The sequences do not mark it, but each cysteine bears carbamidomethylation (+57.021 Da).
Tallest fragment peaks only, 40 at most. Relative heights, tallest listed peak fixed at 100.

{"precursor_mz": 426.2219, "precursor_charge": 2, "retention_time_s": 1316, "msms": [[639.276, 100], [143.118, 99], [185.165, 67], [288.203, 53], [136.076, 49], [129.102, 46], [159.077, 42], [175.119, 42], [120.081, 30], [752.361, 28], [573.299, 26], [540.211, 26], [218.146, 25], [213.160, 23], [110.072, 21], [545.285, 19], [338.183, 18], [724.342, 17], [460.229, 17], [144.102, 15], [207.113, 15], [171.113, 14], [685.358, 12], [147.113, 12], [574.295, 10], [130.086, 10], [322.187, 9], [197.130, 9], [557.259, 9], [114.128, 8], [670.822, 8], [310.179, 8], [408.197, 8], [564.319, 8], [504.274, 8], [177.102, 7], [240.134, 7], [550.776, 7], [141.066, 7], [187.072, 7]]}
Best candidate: VLVDM[Dioxidation]SR
Reliability: good
Modified residues: dioxidation on M5
Precursor error: +8.7 ppm
Share of listed intensity explained: 30%
Residues the ladder does not order: D4-S6
Peak assignments: y1 (175.119) | y4 (540.211) | y5 (639.276) | y6 (752.361) | b2 (213.160) | a2 (185.165)

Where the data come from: The biological source of the sample is Homo sapiens. Proteolytic enzyme: trypsin. Instrument and fragmentation method: Q Exactive, HCD.